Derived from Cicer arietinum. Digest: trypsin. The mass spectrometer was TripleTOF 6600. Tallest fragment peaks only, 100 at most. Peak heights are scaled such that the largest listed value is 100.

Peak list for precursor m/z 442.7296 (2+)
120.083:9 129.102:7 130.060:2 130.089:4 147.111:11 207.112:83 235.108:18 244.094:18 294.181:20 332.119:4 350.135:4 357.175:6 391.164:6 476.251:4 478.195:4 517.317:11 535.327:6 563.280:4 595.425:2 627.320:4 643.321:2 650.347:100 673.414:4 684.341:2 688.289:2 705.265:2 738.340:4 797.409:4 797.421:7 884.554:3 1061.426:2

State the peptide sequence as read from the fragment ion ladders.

The precursor at m/z 442.7296 with charge 2+ has a neutral mass of 883.445 Da.

Series: y; read from: C-terminus; start: water plus a proton (19.018):
y1 147.111: +128.093 = K
y2 294.181: +147.070 = F
y4 535.327: +241.146 = perhaps L/I + Q (order unknown)
y5 650.347: +115.020 = D
y6 797.421: +147.074 = F
Whole peptide (MH+) minus the last y ion: 87.03 = S

b series (read from the N-terminus; start 1.007, a proton):
b2 235.108: +234.101 = perhaps A + Y, or F + S, or H + P (order unknown)
b3 350.135: +115.027 = D
b4 478.195: +128.060 = Q
b6 738.340: +260.145 = perhaps F + L/I (order unknown)
The whole peptide (MH+ - H2O) lies 128.10 above the last b ion, matching K

b 478.195 plus y 294.181 differs from the neutral mass plus two protons by 113.08 = L/I

The peptide that matches is SFDQIFK, with a calculated mass of 883.444 Da. Caveat: nothing in these steps tells L from I.

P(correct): 0.99
Peak labels: 120.083 immonium F, 129.102 y1-H2O, 130.089 y1-NH3, 147.111 y1, 207.112 a2, 235.108 b2, 244.094 internal DQ, 294.181 y2, 332.119 b3-H2O, 350.135 b3, 357.175 internal DQI, 391.164 internal FDQ, 478.195 b4, 517.317 y4-H2O, 535.327 y4, 650.347 y5, 738.340 b6, 797.421 y6